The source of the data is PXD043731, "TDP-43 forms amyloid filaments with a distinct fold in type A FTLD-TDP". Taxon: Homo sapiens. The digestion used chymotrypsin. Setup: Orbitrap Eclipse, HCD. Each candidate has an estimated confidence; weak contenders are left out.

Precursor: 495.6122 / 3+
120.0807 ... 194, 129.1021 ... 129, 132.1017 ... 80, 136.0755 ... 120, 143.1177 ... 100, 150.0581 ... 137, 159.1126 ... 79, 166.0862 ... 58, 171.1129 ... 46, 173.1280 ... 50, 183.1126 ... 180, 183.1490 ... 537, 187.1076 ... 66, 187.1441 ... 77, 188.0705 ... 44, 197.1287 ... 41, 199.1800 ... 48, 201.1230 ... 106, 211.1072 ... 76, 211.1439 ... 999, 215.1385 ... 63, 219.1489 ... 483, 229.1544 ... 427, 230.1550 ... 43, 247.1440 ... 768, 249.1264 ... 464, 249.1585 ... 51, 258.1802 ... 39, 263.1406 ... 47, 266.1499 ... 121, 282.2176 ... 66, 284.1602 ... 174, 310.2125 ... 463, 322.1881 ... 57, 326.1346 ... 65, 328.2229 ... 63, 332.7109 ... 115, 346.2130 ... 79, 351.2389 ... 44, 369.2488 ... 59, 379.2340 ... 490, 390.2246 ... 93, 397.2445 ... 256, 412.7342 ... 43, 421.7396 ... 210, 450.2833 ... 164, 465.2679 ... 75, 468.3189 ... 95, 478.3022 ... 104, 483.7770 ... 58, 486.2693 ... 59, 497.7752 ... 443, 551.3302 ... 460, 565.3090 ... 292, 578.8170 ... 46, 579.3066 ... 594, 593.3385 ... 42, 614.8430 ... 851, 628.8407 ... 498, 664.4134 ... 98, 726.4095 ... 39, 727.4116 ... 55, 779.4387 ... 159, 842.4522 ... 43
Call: GIEPGRRVEYVPL
Confidence: firm
Modifications: none
Bond coverage: 6 of 12
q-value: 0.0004
Taxon: Homo sapiens
Peak assignments:
120.0807 ... 194 = ?, 129.1021 ... 129 = ?, 132.1017 ... 80 = y1, 136.0755 ... 120 = Y immonium, 143.1177 ... 100 = a2, 150.0581 ... 137 = ?, 159.1126 ... 79 = ?, 166.0862 ... 58 = ?, 171.1129 ... 46 = b2, 173.1280 ... 50 = ?, 183.1126 ... 180 = ?, 183.1490 ... 537 = ?, 187.1076 ... 66 = ?, 187.1441 ... 77 = ?, 188.0705 ... 44 = ?, 197.1287 ... 41 = ?, 199.1800 ... 48 = ?, 201.1230 ... 106 = ?, 211.1072 ... 76 = ?, 211.1439 ... 999 = y2-H2O, 215.1385 ... 63 = ?, 219.1489 ... 483 = ?, 229.1544 ... 427 = y2, 230.1550 ... 43 = y2 isotope, 247.1440 ... 768 = ?, 249.1264 ... 464 = ?, 249.1585 ... 51 = ?, 258.1802 ... 39 = ?, 263.1406 ... 47 = ?, 266.1499 ... 121 = ?, 282.2176 ... 66 = ?, 284.1602 ... 174 = ?, 310.2125 ... 463 = y3-H2O, 322.1881 ... 57 = ?, 326.1346 ... 65 = ?, 328.2229 ... 63 = y3, 332.7109 ... 115 = ?, 346.2130 ... 79 = ?, 351.2389 ... 44 = ?, 369.2488 ... 59 = ?, 379.2340 ... 490 = ?, 390.2246 ... 93 = ?, 397.2445 ... 256 = ?, 412.7342 ... 43 = ?, 421.7396 ... 210 = ?, 450.2833 ... 164 = ?, 465.2679 ... 75 = ?, 468.3189 ... 95 = ?, 478.3022 ... 104 = ?, 483.7770 ... 58 = ?, 486.2693 ... 59 = ?, 497.7752 ... 443 = b9²⁺, 551.3302 ... 460 = ?, 565.3090 ... 292 = ?, 578.8170 ... 46 = ?, 579.3066 ... 594 = b10²⁺, 593.3385 ... 42 = y10²⁺, 614.8430 ... 851 = ?, 628.8407 ... 498 = b11²⁺, 664.4134 ... 98 = ?, 726.4095 ... 39 = ?, 727.4116 ... 55 = ?, 779.4387 ... 159 = ?, 842.4522 ... 43 = ?